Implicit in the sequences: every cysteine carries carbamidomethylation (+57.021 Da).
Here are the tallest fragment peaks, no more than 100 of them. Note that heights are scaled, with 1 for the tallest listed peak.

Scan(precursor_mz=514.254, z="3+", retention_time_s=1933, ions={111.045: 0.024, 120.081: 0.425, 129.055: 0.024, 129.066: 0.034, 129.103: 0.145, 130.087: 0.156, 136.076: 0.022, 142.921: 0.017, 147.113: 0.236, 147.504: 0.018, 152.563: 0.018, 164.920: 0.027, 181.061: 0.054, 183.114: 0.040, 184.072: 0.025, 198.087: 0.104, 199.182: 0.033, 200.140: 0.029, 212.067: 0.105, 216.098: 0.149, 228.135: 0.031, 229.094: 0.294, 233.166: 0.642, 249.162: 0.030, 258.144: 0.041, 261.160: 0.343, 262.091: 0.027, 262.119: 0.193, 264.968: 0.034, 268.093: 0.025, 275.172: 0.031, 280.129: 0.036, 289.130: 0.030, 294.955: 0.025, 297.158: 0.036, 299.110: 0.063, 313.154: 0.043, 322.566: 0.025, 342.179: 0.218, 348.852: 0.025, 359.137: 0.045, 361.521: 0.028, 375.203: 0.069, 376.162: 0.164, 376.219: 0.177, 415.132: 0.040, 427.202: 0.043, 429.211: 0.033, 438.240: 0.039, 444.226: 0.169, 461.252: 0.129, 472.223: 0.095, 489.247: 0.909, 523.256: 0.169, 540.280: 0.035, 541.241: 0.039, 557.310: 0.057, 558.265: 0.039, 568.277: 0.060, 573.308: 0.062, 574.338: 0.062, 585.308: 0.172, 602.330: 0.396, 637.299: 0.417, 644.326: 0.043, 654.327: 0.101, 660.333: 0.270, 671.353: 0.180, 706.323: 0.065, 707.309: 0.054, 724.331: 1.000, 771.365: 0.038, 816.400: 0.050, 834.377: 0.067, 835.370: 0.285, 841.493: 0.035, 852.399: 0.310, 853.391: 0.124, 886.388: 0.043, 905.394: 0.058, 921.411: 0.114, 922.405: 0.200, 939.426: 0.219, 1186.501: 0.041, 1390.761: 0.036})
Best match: IFNNLSQSNM(ox)TQK
P(correct): 0.99
Modified residues: oxidation on M10
Chemical formula: C64H105N19O23S
Monoisotopic mass: 1539.7351 Da
Measured neutral mass: 1539.740 Da
Order not shown by the fragments: I1-F2, S6-Q7
Peak assignments: 120.081 immonium F, 129.103 y(1)-18, 130.087 y(1)-17, 147.113 y(1), 198.087 internal-SQ-18, 200.140 internal-NL-28, 216.098 internal-SQ, 228.135 internal-NL, 229.094 internal-NN, 233.166 a(2), 258.144 y(2)-17, 261.160 b(2), 262.119 internal-FN, 275.172 y(2), 342.179 internal-NNL, 375.203 b(3), 376.162 internal-FNN, 376.219 y(3), 429.211 internal-NNLS, 461.252 a(4), 472.223 b(4)-17, 489.247 b(4), 523.256 y(4), 574.338 a(5), 585.308 b(5)-17, 602.330 b(5), 637.299 y(5), 660.333 y(6)-64, 671.353 b(6)-18, 706.323 y(6)-18, 707.309 y(6)-17, 724.331 y(6), 834.377 y(7)-18, 835.370 y(7)-17, 921.411 y(8)-18, 939.426 y(8)

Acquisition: Derived from Homo sapiens. Fragmentation by HCD.